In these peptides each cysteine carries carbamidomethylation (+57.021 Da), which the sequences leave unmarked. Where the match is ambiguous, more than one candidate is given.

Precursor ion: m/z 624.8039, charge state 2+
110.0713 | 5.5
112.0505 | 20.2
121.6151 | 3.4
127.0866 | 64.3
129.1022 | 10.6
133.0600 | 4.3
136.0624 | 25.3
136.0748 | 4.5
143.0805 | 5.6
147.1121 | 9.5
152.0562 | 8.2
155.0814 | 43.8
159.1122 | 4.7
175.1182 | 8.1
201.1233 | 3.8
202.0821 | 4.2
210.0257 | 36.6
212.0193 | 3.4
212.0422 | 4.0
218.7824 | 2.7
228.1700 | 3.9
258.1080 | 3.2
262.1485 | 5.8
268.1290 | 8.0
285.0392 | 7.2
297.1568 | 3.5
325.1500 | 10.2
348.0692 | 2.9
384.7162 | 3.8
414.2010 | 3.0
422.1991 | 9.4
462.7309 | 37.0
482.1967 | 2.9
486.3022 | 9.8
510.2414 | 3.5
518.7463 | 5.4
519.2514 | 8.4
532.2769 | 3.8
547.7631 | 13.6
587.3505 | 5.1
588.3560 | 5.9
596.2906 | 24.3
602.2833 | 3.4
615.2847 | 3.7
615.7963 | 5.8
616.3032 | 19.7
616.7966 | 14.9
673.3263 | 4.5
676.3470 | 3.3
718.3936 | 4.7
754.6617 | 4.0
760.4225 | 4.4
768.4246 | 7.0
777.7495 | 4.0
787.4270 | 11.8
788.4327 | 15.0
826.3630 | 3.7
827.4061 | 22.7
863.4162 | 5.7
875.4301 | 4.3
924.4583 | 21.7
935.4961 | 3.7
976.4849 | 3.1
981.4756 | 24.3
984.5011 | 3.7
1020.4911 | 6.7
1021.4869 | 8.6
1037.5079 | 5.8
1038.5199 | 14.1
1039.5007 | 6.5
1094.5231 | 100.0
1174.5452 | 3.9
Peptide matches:
  GPP[Oxidation]GPPGPQGESR (0.90)
Chemical formula: C52H81N17O19 | Monoisotopic mass: 1247.5895 Da | Precursor error: +3.0 ppm | Cleavages seen: 9 of 12 | Protein match: Collagen alpha-1(XII) chain (Col12a1, Q60847) | Organism: Mus musculus | Order taken from the database: G7-P8, Q9-E11
Ion assignments:
- y11, 1094.5231
- a2, 127.0866
- b2, 155.0814
- y9^2, 462.7309
- y10, 981.4756
- y12^2, 596.2906
- y8, 827.4061
- y9, 924.4583
- y11^2, 547.7631
- b4, 325.1500
- b5, 422.1991
- b6, 519.2514
- y1, 175.1182
- b3, 268.1290
- parent-H2O^2, 615.7963
- y2, 262.1485
- b8, 673.3263
- y12-NH3, 1174.5452
- a4, 297.1568
- y8^2, 414.2010

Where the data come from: The sample is from Mus musculus. The sample: material: primary myoblasts; genotype: floxed control (Tnf flox); time: 2 days differentiation; extract: nuclear protein fraction. Digestion enzyme: trypsin. The fragmentation method was HCD, and the measurements were made on Orbitrap Exploris 480.